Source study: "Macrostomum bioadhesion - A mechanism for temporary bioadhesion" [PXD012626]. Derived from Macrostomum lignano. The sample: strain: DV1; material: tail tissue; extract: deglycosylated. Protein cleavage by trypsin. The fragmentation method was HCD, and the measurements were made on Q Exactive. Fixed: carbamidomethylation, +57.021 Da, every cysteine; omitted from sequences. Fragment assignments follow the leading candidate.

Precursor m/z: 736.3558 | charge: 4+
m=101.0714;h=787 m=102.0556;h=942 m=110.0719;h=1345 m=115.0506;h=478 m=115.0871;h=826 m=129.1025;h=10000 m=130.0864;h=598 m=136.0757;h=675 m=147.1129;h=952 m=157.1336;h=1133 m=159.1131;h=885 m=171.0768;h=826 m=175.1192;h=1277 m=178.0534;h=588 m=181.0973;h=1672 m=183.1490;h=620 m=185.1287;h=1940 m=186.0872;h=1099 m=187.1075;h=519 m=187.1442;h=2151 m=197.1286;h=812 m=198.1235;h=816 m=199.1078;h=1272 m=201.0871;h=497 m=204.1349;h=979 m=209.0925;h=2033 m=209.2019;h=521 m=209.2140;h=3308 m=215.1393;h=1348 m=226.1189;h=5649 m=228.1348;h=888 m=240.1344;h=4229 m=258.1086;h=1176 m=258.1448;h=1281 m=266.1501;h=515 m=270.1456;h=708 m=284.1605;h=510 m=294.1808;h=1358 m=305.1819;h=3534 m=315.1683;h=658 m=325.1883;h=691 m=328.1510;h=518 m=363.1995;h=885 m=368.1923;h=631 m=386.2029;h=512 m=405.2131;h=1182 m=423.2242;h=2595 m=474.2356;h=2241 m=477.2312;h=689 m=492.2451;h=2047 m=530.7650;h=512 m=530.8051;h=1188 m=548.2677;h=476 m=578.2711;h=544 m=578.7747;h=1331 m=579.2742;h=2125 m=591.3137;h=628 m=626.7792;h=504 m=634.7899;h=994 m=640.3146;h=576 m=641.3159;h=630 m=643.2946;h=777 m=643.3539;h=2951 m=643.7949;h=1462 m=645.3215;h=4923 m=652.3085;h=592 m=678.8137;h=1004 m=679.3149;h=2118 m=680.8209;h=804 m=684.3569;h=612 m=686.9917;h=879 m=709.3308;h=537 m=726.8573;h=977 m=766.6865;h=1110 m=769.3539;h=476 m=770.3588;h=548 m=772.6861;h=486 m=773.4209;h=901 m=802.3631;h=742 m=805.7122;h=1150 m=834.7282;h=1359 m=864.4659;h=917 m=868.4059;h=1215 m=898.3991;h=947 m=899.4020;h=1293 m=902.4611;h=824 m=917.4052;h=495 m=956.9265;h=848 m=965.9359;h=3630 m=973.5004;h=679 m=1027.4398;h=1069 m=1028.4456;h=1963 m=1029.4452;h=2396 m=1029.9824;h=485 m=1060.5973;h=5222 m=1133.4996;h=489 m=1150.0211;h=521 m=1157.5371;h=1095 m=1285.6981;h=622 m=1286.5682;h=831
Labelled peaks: {"101.0714": "Q immonium", "102.0556": "a1", "129.1025": "y1-H2O", "130.0864": "y1-NH3", "147.1129": "y1", "187.1075": "y2-NH3", "199.1078": "a2", "204.1349": "y2", "209.0925": "b2-H2O", "226.1189": "internal PAG", "305.1819": "y3", "315.1683": "internal SVQ", "328.1510": "internal PTE", "368.1923": "internal QEK-H2O", "386.2029": "internal QEK", "423.2242": "b4-H2O", "477.2312": "y5", "530.7650": "y11^2+", "548.2677": "y6", "643.7949": "y14-NH3^2+", "645.3215": "y7", "652.3085": "y14^2+", "680.8209": "y15^2+", "686.9917": "y22^3+", "709.3308": "y16^2+", "772.6861": "y24^3+", "773.4209": "y8", "802.3631": "y18^2+", "805.7122": "y25^3+", "834.7282": "y26^3+", "868.4059": "y27^3+", "902.4611": "y9", "917.4052": "y20^2+", "956.9265": "y21-H2O^2+", "965.9359": "y21^2+", "973.5004": "y10", "1029.9824": "y22^2+", "1150.0211": "y24-NH3^2+"}
Potential peptides:
1. EPLTSVQEKPTEEGGGGGESAEKPAGDTGK | 99%
PTMs: none
Theoretical neutral mass: 2941.3789 Da
Protein match: Uncharacterized protein (BOX15_Mlig010909g1, A0A267G6H8)
Position in protein: 83-112